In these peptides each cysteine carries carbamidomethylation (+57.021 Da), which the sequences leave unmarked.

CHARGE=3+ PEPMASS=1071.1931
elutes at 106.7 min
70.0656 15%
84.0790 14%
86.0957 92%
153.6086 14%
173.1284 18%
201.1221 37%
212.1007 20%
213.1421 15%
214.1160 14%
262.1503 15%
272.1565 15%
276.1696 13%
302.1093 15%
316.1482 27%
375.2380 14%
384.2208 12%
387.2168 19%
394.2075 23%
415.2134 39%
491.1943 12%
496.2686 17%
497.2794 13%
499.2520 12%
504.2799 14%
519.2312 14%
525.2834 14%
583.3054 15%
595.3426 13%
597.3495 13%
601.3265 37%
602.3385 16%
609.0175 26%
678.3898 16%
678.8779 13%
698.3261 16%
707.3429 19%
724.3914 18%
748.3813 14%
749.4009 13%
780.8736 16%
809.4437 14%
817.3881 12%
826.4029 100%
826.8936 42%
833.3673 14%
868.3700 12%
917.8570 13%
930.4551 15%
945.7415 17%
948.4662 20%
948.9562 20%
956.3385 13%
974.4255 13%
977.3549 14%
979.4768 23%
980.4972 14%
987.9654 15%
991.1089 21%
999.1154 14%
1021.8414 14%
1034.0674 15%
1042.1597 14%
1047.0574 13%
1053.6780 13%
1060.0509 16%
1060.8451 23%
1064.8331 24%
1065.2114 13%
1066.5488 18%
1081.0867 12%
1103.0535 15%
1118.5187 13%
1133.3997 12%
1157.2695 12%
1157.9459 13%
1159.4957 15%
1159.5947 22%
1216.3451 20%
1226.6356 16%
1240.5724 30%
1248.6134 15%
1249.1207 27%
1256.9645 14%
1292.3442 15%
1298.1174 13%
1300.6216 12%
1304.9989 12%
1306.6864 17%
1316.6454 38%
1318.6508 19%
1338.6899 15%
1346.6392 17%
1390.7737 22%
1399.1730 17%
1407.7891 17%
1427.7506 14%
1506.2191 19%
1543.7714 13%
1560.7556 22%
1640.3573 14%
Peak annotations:
70.07 → immonium P
84.08 → immonium K-NH3
86.10 → immonium L/I
173.13 → a2
201.12 → b2
262.15 → y2
316.15 → b3
375.24 → y3
415.21 → b4
499.25 → int(PNSLS)
504.28 → y4
583.31 → y5-H2O
601.33 → y5
707.34 → b12(2+)
748.38 → y6
780.87 → b13(2+)
817.39 → y16-H2O(2+)
826.40 → y16(2+)
948.47 → y18(2+)
979.48 → y9
1240.57 → y12
1248.61 → y23(2+)
1249.12 → y23(2+) iso1
1316.65 → b11
1399.17 → y25(2+)
1506.22 → y27(2+)
1560.76 → b13
Interpretation: SLDVWDPFKDIPFPNSLSSSGSSFPELSR
Confidence: good, 90%
Intensity explained: 38%; Backbone bonds with an ion: 14 of 28; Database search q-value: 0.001; Precursor neutral mass: 3210.557 Da; Specificity: one end was not made by the enzyme; Residues whose order the peaks leave open: S1-L2, W5-D6, P7-I11, P14-L17, G21-S23, S28-R29

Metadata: Species sampled: Morus alba. Experimental condition: material: suspension culture cells; extract: total protein, phenol extraction, tryptic digest. Proteins were cut into peptides with trypsin. MS instrument: 6550 iFunnel Q-TOF LC/MS | fragmentation: CID.